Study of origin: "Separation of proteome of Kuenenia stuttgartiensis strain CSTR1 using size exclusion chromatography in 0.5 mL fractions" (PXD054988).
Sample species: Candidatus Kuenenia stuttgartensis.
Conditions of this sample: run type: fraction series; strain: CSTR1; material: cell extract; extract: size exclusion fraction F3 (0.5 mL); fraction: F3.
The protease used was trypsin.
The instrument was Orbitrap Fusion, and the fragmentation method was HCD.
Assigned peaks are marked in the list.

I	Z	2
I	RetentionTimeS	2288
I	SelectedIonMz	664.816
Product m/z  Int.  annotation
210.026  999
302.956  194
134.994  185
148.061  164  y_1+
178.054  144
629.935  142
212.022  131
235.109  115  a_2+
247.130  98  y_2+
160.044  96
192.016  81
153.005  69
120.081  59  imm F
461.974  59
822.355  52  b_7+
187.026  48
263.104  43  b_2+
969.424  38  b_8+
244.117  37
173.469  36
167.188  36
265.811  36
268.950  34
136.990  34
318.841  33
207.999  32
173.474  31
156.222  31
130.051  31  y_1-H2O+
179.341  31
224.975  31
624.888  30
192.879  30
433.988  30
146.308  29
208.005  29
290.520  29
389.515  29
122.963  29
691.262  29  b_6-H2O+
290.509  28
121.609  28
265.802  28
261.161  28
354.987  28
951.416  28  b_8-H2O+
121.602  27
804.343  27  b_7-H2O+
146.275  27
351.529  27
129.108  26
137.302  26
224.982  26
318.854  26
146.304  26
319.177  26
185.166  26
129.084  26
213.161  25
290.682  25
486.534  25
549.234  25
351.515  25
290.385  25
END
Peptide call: DFETSELFLVE, 99%
Mods: none
Elemental formula: C61H89N11O22
Explained intensity: 17%
Backbone bonds with an ion: 5 of 10
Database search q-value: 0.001
Peptide ends: one end was not made by the enzyme